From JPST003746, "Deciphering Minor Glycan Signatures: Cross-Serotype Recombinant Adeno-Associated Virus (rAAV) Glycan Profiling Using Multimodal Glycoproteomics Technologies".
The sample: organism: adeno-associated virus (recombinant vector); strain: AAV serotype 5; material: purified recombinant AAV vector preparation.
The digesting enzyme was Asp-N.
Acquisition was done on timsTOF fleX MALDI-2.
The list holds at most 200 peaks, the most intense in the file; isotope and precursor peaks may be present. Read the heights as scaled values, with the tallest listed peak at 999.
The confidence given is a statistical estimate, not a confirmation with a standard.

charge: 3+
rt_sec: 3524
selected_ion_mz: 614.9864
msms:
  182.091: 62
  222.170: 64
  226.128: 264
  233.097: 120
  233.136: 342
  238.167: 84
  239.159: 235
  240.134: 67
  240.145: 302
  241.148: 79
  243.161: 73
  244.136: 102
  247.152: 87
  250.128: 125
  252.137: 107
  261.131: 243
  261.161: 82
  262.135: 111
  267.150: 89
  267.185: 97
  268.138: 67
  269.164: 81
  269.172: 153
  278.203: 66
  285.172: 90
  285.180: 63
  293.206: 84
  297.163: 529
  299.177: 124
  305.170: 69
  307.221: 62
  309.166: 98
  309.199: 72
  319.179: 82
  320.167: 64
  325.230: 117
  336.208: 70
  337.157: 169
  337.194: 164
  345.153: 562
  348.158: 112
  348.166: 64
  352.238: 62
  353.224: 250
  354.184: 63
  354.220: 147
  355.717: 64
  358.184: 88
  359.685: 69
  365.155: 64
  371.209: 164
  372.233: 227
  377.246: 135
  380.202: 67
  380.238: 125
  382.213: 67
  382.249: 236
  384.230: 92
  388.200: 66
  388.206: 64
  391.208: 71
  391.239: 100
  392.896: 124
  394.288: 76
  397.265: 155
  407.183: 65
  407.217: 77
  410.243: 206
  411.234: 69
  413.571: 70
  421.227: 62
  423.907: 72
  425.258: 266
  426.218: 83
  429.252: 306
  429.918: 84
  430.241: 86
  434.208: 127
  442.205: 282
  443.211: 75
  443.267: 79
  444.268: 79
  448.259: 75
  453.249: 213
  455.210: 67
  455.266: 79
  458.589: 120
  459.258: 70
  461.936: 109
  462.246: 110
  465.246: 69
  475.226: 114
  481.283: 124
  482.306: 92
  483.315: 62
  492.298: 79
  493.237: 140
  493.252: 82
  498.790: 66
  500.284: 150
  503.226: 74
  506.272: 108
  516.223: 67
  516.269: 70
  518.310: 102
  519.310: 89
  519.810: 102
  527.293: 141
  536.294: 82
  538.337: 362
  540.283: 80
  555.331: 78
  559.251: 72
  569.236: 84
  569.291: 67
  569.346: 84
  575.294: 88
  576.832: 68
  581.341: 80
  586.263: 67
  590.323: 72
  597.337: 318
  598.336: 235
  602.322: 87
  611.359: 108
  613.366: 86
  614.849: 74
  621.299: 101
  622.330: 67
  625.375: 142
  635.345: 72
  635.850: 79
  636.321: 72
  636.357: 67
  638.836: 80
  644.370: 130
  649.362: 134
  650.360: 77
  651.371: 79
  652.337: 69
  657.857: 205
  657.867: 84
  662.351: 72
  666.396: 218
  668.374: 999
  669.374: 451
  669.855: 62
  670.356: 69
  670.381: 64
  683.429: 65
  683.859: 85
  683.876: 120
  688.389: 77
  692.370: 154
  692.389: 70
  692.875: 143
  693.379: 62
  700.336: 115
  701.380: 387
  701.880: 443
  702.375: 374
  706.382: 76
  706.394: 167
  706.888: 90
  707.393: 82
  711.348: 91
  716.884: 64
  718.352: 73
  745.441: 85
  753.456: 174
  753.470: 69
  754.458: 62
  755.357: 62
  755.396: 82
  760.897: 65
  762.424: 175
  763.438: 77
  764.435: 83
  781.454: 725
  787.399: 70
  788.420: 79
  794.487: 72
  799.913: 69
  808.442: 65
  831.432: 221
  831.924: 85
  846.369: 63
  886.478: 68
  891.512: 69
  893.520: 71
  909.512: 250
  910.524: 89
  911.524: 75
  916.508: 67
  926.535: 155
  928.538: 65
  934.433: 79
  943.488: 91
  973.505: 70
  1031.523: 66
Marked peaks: {"442.205": "y3", "934.433": "y7", "372.233": "b3", "429.252": "b4", "597.337": "b6", "299.177": "b6++", "668.374": "b7", "781.454": "b8", "391.239": "b8++", "909.512": "b9", "455.266": "b9++", "657.857": "b12++", "701.380": "b13++", "831.432": "b15++", "354.220": "b3-H2O", "411.234": "b4-H2O", "763.438": "b8-H2O", "764.435": "b8-NH3", "891.512": "b9-H2O", "649.362": "b12-NH3++", "692.370": "b13-H2O++", "569.346": "a6", "240.134": "int(PAA)", "348.158": "int(YSP)", "443.211": "y3 isotope", "598.336": "b6 isotope", "669.374": "b7 isotope", "670.381": "b7 2nd isotope", "692.875": "b13-H2O++ isotope", "693.379": "b13-H2O++ 2nd isotope", "701.880": "b13++ isotope", "702.375": "b13++ 2nd isotope"}
Candidate: DKKGPAAIQKNYSPYY, probability 99%
Mods: none
Formula: C85H127N21O25
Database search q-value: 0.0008